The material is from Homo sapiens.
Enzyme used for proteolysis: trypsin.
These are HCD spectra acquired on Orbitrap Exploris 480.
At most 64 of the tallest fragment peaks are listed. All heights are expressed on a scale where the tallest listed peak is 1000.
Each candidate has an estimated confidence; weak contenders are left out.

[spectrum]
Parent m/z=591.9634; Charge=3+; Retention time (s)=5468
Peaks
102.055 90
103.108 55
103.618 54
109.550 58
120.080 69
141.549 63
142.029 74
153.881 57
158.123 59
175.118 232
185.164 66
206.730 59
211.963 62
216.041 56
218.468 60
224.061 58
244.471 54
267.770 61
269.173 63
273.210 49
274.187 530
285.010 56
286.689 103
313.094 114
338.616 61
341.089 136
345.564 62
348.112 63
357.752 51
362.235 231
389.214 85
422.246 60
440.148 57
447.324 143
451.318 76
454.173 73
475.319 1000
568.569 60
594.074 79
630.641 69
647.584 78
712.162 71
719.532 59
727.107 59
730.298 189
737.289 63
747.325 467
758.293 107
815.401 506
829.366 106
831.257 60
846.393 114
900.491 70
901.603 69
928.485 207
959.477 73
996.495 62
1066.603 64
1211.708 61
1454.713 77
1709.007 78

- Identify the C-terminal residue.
  The residue is arginine (R).

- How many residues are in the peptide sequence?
  Its length is 12 residues.

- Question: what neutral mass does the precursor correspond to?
  1772.868 Da, i.e. (m/z − 1.00728) × 3.

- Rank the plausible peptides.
  [+304.2071]-GLPY[+79.9663]LVNEDDVR (confidence 0.99)

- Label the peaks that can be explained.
  102.055 immonium E, 175.118 y1+, 216.041 immonium Y(ph), 274.187 y2+, 313.094 int. PY[+79.9663]-CO, 341.089 int. PY[+79.9663], 362.235 b1+, 389.214 y3+, 447.324 a2+, 454.173 int. LPY[+79.9663], 475.319 b2+, 730.298 y6-NH3+, 747.325 y6+, 815.401 b4+, 829.366 y7-NH3+, 846.393 y7+, 900.491 a5+, 928.485 b5+, 959.477 y8+

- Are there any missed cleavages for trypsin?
  No missed cleavages.

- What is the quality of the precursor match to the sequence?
  By calculation the m/z is 591.9630, which means an error of +0.7 ppm.

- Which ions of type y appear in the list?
  y1, y2, y3, y6, y7 and y8.

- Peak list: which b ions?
  b1, b2, b4 and b5.